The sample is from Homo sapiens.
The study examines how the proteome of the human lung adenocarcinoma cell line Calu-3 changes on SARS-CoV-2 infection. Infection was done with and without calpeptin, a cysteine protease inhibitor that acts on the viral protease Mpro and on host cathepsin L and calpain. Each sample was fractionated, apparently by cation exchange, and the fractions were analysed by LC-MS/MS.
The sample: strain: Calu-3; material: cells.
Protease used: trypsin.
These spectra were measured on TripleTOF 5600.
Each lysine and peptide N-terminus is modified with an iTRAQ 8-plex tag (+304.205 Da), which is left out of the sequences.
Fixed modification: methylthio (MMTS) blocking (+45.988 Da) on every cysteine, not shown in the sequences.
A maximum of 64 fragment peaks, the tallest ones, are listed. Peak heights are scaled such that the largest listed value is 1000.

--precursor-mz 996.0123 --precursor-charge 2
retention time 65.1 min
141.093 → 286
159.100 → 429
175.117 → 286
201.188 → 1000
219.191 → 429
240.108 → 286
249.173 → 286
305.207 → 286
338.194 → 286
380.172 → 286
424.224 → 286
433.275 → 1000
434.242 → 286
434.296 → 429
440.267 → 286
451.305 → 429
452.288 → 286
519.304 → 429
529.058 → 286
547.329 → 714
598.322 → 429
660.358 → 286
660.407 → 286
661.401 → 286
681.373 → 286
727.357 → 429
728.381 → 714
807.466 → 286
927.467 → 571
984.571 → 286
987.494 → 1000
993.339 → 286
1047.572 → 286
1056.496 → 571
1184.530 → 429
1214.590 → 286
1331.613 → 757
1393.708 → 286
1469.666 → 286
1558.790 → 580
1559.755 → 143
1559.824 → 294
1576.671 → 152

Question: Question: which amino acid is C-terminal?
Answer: Arginine, R.

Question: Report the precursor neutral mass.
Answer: M = (m/z − 1.00728) × 2 = 1990.010 Da.

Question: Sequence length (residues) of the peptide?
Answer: The peptide has 13 residues.

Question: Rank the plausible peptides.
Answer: QNLFQEAEEFLYR (very high, 99%)

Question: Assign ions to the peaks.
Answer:
* 175.117 = y1
* 424.224 = internal-FLY
* 433.275 = b1
* 434.242 = y3-NH3
* 660.407 = b3
* 807.466 = b4
* 927.467 = y7
* 987.494 = prec-NH3 2+
* 1056.496 = y8
* 1331.613 = y10
* 1393.708 = b9

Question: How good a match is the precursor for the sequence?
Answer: The expected m/z is 996.0124, making the error -0.1 ppm.

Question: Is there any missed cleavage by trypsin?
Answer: None present.